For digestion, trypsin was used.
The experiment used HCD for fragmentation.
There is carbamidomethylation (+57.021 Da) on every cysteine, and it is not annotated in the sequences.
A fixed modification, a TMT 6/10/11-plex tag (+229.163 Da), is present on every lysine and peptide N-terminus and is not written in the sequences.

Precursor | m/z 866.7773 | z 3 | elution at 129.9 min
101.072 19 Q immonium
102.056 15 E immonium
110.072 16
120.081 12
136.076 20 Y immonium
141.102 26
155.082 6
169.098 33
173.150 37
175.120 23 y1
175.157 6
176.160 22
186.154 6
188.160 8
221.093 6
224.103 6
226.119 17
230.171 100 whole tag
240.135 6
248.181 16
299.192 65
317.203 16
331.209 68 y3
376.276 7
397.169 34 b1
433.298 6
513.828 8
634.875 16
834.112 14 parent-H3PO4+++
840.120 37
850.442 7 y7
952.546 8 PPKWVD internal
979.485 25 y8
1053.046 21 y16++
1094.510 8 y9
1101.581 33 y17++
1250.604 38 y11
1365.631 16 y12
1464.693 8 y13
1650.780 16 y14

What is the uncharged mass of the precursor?
2597.310 Da, found by subtracting 1.00728 from the m/z and multiplying the difference by 3.

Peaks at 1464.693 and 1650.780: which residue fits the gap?
The residue mass of tryptophan (W) is 186.079, which matches the gap of 186.087.

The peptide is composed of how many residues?
18 residues.

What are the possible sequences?
S[Phospho]PPKWVDGVDEIQYDVGR
ID confidence: 99%

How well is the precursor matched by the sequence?
Theoretical m/z = 866.7717, thus error = +6.5 ppm.

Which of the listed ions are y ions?
y1, y3, y7, y8, y9, y11, y12, y13, y14, y16 and y17.

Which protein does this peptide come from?
Syntaxin-16 (Stx16, Q8BVI5), residues 74 to 91.

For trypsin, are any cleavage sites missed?
1: after K4.